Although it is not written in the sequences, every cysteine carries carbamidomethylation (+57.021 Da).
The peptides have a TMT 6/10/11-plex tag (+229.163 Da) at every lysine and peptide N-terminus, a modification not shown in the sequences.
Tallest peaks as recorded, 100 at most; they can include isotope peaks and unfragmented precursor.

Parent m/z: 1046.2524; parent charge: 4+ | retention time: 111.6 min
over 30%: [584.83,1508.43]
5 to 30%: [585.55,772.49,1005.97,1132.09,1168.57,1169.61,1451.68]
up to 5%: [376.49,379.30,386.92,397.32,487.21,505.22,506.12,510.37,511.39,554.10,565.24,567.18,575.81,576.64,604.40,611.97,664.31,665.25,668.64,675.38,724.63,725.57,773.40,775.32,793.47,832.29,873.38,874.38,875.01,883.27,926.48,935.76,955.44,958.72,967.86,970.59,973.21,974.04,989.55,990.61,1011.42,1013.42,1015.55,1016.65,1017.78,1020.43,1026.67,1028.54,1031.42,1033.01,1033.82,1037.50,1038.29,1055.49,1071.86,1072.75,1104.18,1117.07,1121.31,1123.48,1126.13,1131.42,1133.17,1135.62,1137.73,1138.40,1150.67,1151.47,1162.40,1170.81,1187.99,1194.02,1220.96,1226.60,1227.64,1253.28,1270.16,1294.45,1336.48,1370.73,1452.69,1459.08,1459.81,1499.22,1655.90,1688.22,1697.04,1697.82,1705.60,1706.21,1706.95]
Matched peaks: 505.22 y2 +EK, 604.40 y3 +V, 772.49 y5 +PA, 386.92 y5^2, 1168.57 y9, 584.83 y9^2, 1126.13 y19^2, 1706.21 b30^2, 1459.08 b26-H3PO4^2, 506.12 y2 iso1, 773.40 y5 iso1
First choice: GHDLSPLASDILTNTS(ph)GSMDEGDDYLPPTTPAVEK - 20%; alternatively GHDLSPLASDILTNTSGS(ph)MDEGDDYLPPTTPAVEK - 15%; alternatively GHDLSPLASDILTNT(ph)SGSMDEGDDYLPPTTPAVEK - 15%; alternatively GHDLS(ph)PLASDILTNTSGSMDEGDDYLPPTTPAVEK - 15%
The site of the modification is ambiguous.
Measured neutral mass: 4180.980 Da

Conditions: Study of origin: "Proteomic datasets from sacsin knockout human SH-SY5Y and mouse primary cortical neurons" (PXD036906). Taxon: Mus musculus. Protease for the digest: trypsin. Fragmented using CID. Fragments were measured at unit resolution, so match them within 0.5 m/z.